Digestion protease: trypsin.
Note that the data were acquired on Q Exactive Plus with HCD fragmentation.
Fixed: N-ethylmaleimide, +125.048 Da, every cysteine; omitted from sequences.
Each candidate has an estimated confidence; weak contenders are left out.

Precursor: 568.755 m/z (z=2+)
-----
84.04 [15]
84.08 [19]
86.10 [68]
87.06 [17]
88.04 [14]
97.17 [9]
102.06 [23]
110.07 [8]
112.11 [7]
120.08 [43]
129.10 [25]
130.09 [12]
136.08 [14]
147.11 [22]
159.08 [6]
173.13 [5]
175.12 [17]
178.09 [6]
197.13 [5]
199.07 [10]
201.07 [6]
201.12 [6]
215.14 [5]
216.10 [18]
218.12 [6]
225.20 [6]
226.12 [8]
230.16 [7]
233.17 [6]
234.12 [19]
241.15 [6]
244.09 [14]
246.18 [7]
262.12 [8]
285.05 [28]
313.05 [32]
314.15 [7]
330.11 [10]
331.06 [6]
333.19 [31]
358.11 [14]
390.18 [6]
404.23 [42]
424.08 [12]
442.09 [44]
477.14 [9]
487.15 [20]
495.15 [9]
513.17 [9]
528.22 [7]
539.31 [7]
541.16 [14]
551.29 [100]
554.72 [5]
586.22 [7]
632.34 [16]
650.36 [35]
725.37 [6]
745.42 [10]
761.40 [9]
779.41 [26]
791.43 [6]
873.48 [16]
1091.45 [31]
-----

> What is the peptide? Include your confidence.
CEEVFAGTR (confidence 0.99)

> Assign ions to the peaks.
84.04 = immonium E-H2O, 102.06 = immonium E, 120.08 = immonium F, 175.12 = y1, 201.07 = a1, 330.11 = a2, 333.19 = y3, 358.11 = b2, 404.23 = y4, 487.15 = b3, 551.29 = y5, 586.22 = b4, 650.36 = y6, 761.40 = y7-H2O, 779.41 = y7